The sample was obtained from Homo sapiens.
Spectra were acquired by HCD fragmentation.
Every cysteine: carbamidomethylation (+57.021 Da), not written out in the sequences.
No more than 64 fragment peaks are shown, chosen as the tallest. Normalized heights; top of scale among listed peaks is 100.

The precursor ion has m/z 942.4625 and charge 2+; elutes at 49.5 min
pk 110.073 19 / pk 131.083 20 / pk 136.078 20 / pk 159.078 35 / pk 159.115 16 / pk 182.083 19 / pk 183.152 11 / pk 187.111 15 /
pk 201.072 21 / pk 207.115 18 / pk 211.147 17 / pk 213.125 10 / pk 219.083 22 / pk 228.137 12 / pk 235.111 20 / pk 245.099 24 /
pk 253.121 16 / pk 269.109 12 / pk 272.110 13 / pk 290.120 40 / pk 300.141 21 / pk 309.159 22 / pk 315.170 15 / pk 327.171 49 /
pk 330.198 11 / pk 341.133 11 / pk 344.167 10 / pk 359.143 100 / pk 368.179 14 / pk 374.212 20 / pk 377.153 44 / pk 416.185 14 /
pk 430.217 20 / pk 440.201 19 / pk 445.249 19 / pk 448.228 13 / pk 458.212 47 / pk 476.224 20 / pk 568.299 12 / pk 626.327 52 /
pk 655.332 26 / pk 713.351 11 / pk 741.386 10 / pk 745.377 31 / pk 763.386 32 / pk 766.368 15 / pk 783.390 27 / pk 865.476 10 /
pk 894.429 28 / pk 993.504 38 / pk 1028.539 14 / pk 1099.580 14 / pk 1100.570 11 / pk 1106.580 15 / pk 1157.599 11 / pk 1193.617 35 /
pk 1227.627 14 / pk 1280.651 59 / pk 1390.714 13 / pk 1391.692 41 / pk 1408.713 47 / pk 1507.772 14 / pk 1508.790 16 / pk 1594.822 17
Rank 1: SAMSVQSSLVMHPIYAY, high
Mass error: +7.8 ppm
Protein match: Glutaryl-CoA dehydrogenase, mitochondrial (GCDH, Q92947)
Position in protein: 139-155
Peak labels: 110.073 = imm(H), 131.083 = a2+, 136.078 = imm(Y), 159.078 = b2+, 159.115 = SV-CO internal, 182.083 = y1+, 183.152 = PI-CO internal, 187.111 = SV internal, 201.072 = MS-H2O internal, 211.147 = PI internal, 219.083 = MS internal, 228.137 = VQ internal, 235.111 = y2-H2O+, 253.121 = y2+, 269.109 = MH internal, 272.110 = b3-H2O+, 290.120 = b3+, 315.170 = SVQ internal, 359.143 = b4-H2O+, 368.179 = VMH internal, 374.212 = PIY internal, 377.153 = b4+, 416.185 = y3+, 445.249 = PIYA internal, 448.228 = a5+, 458.212 = b5-H2O+, 476.224 = b5+, 626.327 = y5+, 763.386 = y6+, 894.429 = y7+, 993.504 = y8+, 1106.580 = y9+, 1193.617 = y10+, 1280.651 = y11+, 1391.692 = y12-NH3+, 1408.713 = y12+, 1507.772 = y13+, 1594.822 = y14+